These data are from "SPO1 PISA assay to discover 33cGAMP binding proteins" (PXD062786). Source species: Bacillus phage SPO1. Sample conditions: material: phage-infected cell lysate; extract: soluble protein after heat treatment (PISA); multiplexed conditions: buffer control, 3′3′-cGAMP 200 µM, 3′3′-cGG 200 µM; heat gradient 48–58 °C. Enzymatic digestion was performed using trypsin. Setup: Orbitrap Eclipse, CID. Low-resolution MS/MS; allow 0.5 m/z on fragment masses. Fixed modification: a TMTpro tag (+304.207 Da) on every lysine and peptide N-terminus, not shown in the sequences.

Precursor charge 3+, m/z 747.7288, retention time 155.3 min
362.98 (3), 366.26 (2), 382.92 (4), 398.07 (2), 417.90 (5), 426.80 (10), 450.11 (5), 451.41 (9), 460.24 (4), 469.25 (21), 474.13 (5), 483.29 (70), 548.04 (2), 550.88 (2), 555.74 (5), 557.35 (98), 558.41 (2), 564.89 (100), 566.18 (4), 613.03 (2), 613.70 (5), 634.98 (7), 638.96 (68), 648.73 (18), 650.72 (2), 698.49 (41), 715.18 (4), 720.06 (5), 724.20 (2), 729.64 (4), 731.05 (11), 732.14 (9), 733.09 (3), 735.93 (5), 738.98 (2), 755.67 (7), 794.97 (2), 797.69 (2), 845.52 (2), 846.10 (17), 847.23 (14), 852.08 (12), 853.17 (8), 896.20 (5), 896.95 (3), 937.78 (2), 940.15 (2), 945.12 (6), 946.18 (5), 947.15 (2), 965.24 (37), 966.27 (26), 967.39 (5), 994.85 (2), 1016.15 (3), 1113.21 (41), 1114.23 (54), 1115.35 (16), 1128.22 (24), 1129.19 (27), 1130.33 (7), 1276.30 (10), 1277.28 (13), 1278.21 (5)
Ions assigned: y11(2+) = 557.35, y12(2+) = 638.96, b10(2+) = 698.49, y11 = 1113.21, b6 = 965.24, b6 M+1 = 966.27, b7 = 1128.22, b9(2+) = 648.73, y8 = 846.10, b5 = 852.08, y7 = 731.05, y12 = 1276.30, b5 M+1 = 853.17, b11(2+) = 755.67, y9 = 945.12, b14(2+) = 896.20, b1 = 417.90, y10 = 1016.15, y3 = 362.98
Sequence: LTEM(+15.99)GIYPAVDPLASTSR
How sure: 0.99
Elemental formula: C92[13C]7H162N22[15N]2O32S
Calculated monoisotopic mass: 2240.1683 Da
Precursor mass error: -1.7 ppm
Matched intensity: 49%
Bond coverage: 10 of 17
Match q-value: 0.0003
Neutral mass: 2240.165 Da